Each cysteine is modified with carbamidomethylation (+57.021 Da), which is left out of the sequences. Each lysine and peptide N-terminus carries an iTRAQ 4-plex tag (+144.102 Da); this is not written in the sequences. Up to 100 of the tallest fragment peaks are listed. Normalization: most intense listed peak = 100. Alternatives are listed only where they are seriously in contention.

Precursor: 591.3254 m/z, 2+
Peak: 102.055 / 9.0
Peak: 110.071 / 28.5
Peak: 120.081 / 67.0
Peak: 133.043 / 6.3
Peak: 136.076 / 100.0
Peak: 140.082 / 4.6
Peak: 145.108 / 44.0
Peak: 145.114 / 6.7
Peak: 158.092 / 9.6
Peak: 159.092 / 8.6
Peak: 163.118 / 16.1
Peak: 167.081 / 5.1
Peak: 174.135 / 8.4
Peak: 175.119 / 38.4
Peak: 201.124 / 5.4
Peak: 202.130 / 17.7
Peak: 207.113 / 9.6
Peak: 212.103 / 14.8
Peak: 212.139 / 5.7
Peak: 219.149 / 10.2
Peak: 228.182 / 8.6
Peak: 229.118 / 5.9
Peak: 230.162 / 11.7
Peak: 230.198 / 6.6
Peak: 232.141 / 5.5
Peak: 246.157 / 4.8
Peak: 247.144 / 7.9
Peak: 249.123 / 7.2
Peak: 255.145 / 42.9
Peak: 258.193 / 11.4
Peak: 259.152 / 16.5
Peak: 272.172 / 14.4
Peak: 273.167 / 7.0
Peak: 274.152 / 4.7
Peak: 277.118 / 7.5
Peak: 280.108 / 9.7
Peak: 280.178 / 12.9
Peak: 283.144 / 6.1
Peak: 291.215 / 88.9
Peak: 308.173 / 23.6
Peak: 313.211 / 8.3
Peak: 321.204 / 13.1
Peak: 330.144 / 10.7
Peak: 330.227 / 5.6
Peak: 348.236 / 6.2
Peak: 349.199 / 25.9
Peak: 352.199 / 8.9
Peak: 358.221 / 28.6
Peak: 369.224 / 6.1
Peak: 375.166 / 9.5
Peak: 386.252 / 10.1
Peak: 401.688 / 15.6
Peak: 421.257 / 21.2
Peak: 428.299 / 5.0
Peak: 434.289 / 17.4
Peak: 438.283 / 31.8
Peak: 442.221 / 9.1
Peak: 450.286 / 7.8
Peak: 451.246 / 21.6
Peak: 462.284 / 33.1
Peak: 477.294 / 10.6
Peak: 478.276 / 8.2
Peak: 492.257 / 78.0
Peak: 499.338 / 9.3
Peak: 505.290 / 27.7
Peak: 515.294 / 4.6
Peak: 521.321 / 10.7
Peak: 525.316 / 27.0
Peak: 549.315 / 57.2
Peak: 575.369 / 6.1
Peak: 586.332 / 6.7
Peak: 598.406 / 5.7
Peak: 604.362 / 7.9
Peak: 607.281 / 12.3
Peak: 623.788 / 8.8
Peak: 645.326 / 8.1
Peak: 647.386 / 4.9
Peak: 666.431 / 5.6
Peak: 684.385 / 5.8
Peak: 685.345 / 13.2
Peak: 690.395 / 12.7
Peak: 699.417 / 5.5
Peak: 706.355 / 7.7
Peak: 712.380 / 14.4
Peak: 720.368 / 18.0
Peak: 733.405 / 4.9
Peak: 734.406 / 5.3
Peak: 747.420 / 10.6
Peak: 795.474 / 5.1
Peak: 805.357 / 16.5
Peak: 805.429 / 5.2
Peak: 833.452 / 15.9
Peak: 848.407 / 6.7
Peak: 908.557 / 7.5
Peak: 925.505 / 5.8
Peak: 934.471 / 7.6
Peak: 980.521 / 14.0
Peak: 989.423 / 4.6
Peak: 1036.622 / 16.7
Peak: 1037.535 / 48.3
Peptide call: GFLIDGYPR, confident, 99%
Calculated mass: 1180.6362 Da; Matched intensity: 38%; Bonds covered: 8 of 8; Order taken from the database: none
Peak annotations: 120.081 -> Imm-F; 136.076 -> Imm-Y; 145.108 -> intact tag; 158.092 -> y1-NH3; 174.135 -> a1; 175.119 -> y1; 202.130 -> b1; 255.145 -> y2-NH3; 272.172 -> y2; 321.204 -> a2; 349.199 -> b2; 434.289 -> a3; 462.284 -> b3; 492.257 -> y4; 575.369 -> b4; 607.281 -> y5; 690.395 -> b5; 720.368 -> y6; 747.420 -> b6; 833.452 -> y7; 980.521 -> y8

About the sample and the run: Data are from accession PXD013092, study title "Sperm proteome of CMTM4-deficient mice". The sample originates from Mus musculus. Experimental condition: material: sperm; itraq mix: Cmtm4 knockout and wild type. The digesting enzyme was trypsin. The experiment used Q Exactive as its mass spectrometer.